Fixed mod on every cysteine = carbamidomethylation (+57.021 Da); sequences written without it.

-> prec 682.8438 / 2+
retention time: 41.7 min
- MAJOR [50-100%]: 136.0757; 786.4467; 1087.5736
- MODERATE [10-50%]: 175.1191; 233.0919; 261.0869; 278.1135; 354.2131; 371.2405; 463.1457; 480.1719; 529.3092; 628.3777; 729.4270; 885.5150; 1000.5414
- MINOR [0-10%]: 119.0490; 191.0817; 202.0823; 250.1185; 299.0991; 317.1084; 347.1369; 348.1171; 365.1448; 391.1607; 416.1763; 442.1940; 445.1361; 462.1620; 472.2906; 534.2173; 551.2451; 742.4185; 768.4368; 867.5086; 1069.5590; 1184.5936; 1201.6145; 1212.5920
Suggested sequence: YNSDVGTVGTPVR (99%)
PTMs: none
Elemental formula: C58H93N17O21
Calculated monoisotopic mass: 1363.6732 Da
Precursor error: -0.1 ppm
Matched intensity: 92%
Cleavages seen: 11 of 12
Order not shown by the fragments: P11-V12
What each peak is:
136.08 → imm(Y)
175.12 → y1
202.08 → int(NS)
250.12 → a2
261.09 → b2-NH3
278.11 → b2
299.10 → int(NSD-H2O)
317.11 → int(NSD)
347.14 → b3-H2O
348.12 → b3-NH3
354.21 → y3-NH3
365.14 → b3
371.24 → y3
416.18 → int(NSDV)
462.16 → b4-H2O
463.15 → b4-NH3
472.29 → y4
480.17 → b4
529.31 → y5
628.38 → y6
729.43 → y7
768.44 → y8-H2O
786.45 → y8
867.51 → y9-H2O
885.52 → y9
1000.54 → y10
1069.56 → y11-H2O
1087.57 → y11
1184.59 → y12-NH3
1201.61 → y12

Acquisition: Source organism: Solanum lycopersicum. Cleaved with trypsin. Data were collected on Q Exactive.